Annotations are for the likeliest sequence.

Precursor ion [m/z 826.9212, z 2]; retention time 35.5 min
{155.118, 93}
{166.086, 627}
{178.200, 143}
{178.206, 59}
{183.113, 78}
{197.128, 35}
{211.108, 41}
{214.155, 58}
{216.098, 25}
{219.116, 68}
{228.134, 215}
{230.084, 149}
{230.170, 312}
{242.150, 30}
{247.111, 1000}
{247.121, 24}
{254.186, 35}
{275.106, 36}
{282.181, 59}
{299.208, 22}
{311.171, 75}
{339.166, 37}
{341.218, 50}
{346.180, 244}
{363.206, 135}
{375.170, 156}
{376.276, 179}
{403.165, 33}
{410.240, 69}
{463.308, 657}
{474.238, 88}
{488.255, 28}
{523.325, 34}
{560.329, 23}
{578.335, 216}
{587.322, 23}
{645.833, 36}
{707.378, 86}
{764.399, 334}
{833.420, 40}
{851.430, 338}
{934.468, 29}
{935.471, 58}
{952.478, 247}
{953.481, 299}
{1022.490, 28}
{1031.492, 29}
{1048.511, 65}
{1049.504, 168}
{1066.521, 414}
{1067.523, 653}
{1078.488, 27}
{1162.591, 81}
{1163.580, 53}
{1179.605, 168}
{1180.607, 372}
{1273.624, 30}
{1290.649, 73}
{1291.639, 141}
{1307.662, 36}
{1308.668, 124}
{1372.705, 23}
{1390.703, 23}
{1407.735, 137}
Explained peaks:
ion	m/z
y1 +K(tmt)	376.276
y2 +S	463.308
y3 +D	578.335
y4 +E	707.378
y5 +G	764.399
y6 +S	851.430
y7 +T	952.478
y8 +N	1066.521
y9 +I	1179.605
y10 +Q	1307.662
b2 +VM(ox)	247.111
b3 +V	346.180
b4 +Q	474.238
b5 +I	587.322
y3-H2O	560.329
y6-H2O	833.420
y7-H2O	934.468
y8-H2O	1048.511
y8-NH3	1049.504
b2-CH4SO	183.113
b3-CH4SO	282.181
b4-CH4SO	410.240
b5-CH4SO	523.325
a2	219.116
QI-CO internal	214.155
NT internal	216.098
VQ internal	228.134
QI internal	242.150
VQI internal	341.218
M(ox)VQ internal	375.170
M(ox)VQI internal	488.255
intact tag	230.170
Candidate: VM(ox)VQINTSGEDSK(tmt)
Match probability: 0.99
Competing matches: none
Modifications: oxidation on M2 and a TMT 6/10/11-plex tag on K13
Formula: C65[13C]4H118N17[15N]O26S
Theoretical neutral mass: 1651.8290 Da
Error: -0.7 ppm
Intensity explained: 60%
Bonds covered: 11 of 12
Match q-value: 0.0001
Protein's organism: Mus musculus
Observed mass: 1651.828 Da

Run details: Organism: Mus musculus. The sample: run type: fraction series; material: liver; genotype: Hlcs floxed; time: 24 h fasted; tmt mix: eGFP-injected control and iCre-injected Hlcs liver knockout; fraction: 9. Protein cleavage by trypsin. MS2 spectra: HCD, acquired on Orbitrap Fusion Lumos.